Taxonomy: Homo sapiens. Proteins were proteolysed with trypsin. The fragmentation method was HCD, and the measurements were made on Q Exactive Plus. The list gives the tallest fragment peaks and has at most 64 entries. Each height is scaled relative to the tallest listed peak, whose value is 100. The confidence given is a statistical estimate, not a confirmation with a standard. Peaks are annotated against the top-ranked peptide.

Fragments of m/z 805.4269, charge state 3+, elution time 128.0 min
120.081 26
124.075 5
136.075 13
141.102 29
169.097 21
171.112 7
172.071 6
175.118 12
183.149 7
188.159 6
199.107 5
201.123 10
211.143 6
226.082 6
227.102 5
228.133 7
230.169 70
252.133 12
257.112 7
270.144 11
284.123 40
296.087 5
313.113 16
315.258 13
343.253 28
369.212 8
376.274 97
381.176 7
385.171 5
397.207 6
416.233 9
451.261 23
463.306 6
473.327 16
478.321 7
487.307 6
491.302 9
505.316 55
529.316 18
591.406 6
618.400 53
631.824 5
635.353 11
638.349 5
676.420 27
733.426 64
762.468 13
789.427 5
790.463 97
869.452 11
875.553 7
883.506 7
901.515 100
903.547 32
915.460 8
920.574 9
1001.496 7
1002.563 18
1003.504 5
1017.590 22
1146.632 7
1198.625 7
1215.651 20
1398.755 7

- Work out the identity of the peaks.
  y6 = 901.515, b5 = 790.463, y1 = 376.274, whole tag = 230.169, y4 = 733.426, y2 = 505.316, y3 = 618.400, internal PAD = 284.123, b6 = 903.547, internal PA-CO = 141.102, b1 = 343.253, b4 = 676.420, y6²⁺ = 451.261, b7 = 1017.590, internal PA = 169.097, b9-H3PO4 = 1215.651, y7 = 1002.563, immonium Y = 136.075, a5 = 762.468, a1 = 315.258, internal TPA-H2O = 252.133, internal TPA = 270.144, internal VT = 201.123, internal VTPA = 369.212, a6 = 875.553, a2 = 478.321, internal NL = 228.133, internal IG = 171.112, y6-H2O = 883.506, b8 = 1146.632, y2-H2O = 487.307, internal PADL = 397.207, a3 = 591.406, internal GN = 172.071, internal TPAD = 385.171, internal TP = 199.107

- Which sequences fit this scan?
  [+229.1629]-LYIGNLNES[+79.9663]VTPADLEK[+229.1629]
Conf.: probable, 95%

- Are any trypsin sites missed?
  None present.

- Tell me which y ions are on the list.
  y1, y2, y3, y4, y6 and y7.

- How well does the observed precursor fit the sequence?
  theoretical_mz=805.4255; error=+1.7 ppm.

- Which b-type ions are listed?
  b1, b4, b5, b6, b7 and b8.